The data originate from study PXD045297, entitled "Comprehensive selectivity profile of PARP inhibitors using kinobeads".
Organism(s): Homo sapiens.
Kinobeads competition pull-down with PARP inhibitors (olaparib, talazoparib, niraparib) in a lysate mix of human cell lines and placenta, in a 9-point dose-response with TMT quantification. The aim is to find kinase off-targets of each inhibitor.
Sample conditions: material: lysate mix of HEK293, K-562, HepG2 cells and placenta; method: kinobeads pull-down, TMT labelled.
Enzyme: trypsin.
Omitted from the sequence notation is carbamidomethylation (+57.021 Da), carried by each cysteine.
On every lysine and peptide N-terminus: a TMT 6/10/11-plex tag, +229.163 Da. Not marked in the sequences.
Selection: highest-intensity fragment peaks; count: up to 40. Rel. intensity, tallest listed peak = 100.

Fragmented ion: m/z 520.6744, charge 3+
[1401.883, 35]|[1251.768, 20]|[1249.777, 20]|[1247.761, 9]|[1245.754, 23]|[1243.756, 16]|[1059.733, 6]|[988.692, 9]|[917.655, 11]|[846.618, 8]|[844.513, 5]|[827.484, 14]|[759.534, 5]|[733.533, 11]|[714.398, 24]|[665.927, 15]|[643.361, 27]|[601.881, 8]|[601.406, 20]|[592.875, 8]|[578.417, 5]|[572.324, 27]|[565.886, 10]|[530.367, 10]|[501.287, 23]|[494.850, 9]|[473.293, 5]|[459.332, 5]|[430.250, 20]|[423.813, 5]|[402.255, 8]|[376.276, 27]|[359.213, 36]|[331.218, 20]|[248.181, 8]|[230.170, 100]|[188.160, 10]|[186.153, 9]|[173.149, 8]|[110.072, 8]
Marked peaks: {"whole tag": 230.170, "a1": 331.218, "b1": 359.213, "y1": 376.276, "a2": 402.255, "y3 2+": 423.813, "b2": 430.250, "y4 2+": 459.332, "a3": 473.293, "y5 2+": 494.850, "b3": 501.287, "y6 2+": 530.367, "y7 2+": 565.886, "b4": 572.324, "b8 2+": 592.875, "y8 2+": 601.406, "b5": 643.361, "b6": 714.398, "y2": 733.533, "b7": 827.484, "y3": 846.618, "y4": 917.655, "y5": 988.692, "y6": 1059.733}
Best candidate: EAAAAALKK
Estimated probability: 0.99
Monoisotopic mass: 1559.0015 Da
Mass error: -0.1 ppm
Matched intensity: 69%
Bonds covered: 8 of 8
From protein: NAD(P)H dehydrogenase [quinone] 1 (NQO1, P15559)
Residues: 24-32
Species: Homo sapiens